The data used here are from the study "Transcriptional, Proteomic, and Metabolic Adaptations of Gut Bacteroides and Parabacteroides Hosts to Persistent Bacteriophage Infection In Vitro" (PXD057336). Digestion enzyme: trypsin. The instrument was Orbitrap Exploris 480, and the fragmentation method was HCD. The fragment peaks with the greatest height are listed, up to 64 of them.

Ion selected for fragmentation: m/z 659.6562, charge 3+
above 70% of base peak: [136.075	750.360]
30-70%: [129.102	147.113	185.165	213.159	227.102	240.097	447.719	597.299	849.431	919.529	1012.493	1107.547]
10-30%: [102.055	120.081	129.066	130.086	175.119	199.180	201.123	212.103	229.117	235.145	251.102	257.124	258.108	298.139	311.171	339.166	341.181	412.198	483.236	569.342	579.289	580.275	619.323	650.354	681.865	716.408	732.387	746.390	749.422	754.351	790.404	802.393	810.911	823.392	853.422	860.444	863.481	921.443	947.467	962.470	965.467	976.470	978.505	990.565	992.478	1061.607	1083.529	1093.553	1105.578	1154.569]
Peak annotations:
102.055  imm. E
129.102  y1-H2O+
130.086  y1-NH3+
136.075  imm. Y
147.113  y1+
240.097  b2-NH3+
257.124  b2+
298.139  int. PEA
341.181  int. PAAT
579.289  b6-H2O+
580.275  b6-NH3+
597.299  b6+
619.323  y5+
750.360  y6+
823.392  b8+
849.431  y7+
965.467  b10+
1012.493  y8+
1083.529  y9+
1154.569  y10+
Sequence: QQPAATPEAAYVMC[Carbamidomethyl]QAIK (very strong, 99%)
Modified residues: carbamidomethylation on C14
Theoretical neutral mass: 1975.9496 Da
Mass error: -1.4 ppm
Matched intensity: 44%
Bonds covered: 9 of 17
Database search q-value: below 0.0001
Protein: Deoxyribose-phosphate aldolase (deoC, A0A6N2WX37)
Measured neutral mass: 1975.947 Da
Order not fixed by the main ion series: P3-T6, P7-E8, C14-I17
Probable second peptide in the scan: EQVEEEATAAGIVDM[Oxidation]IKK, 3+, precursor 659.67. Ions: b2+ 258.108, y5+ 650.354, y6+ 749.422, y8+ 919.529, y9+ 990.565, y10+ 1061.607